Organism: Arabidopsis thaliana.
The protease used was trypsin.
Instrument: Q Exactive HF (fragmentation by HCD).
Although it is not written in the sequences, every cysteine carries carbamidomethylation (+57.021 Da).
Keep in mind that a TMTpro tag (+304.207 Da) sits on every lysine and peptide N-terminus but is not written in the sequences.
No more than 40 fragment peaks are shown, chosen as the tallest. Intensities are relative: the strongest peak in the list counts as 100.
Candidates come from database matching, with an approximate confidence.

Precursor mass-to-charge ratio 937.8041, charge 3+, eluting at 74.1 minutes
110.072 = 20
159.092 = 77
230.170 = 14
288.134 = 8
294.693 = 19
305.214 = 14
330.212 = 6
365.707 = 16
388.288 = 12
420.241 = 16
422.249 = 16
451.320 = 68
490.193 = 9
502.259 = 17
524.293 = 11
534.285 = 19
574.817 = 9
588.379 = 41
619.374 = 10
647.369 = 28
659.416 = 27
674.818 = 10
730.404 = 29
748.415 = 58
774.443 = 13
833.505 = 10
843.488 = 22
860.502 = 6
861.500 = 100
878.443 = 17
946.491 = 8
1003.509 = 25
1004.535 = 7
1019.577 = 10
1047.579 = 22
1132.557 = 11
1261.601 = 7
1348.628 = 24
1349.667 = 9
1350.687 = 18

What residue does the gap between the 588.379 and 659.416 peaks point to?
The gap comes to 71.037. The residue that fits is alanine (A), residue mass 71.037.

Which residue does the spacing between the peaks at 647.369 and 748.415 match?
Gap of 101.046 observed, consistent with residue mass 101.048 for threonine (T).

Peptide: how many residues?
20 amino acid residues.

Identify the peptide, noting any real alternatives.
1. DNLTLWTSDISEEGGDDAHK 99%

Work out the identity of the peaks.
110.072 -> imm(H), 159.092 -> imm(W), 288.134 -> internal WT, 294.693 -> y2^2, 305.214 -> cleaved tag, 330.212 -> y3^2, 420.241 -> b1, 451.320 -> y1, 490.193 -> internal WTSD, 502.259 -> y7^2, 534.285 -> b2, 588.379 -> y2, 619.374 -> a3, 647.369 -> b3, 659.416 -> y3, 674.818 -> y10^2, 730.404 -> b4-H2O, 748.415 -> b4, 774.443 -> y4, 833.505 -> a5, 843.488 -> b5-H2O, 861.500 -> b5, 946.491 -> y6, 1003.509 -> y7, 1047.579 -> b6, 1132.557 -> y8, 1261.601 -> y9, 1348.628 -> y10, 1350.687 -> b9

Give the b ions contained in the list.
b1, b2, b3, b4, b5, b6 and b9.

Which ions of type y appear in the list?
y1, y2, y3, y4, y6, y7, y8, y9 and y10.